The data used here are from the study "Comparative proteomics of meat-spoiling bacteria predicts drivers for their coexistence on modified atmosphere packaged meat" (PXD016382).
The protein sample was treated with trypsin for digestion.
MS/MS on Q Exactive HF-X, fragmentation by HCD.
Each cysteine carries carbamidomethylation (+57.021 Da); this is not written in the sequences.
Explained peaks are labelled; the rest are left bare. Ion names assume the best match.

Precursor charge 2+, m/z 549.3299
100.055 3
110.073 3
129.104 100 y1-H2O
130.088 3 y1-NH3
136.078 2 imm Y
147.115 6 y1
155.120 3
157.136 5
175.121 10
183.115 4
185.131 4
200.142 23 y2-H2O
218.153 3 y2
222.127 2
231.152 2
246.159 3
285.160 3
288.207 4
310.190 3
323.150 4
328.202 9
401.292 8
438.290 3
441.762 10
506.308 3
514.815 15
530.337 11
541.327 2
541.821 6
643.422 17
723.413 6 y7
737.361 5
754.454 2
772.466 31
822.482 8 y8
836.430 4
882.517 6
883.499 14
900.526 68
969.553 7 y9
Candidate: KFVASAYLAK - probable, 90%
Mods: none
Matched intensity: 37%
Bonds covered: 5 of 9
From protein: Class I SAM-dependent rRNA methyltransferase (RAK27_01130, A0AAW9JY28)
Taxon: Carnobacterium maltaromaticum
Order not fixed by the main ion series: A4-L8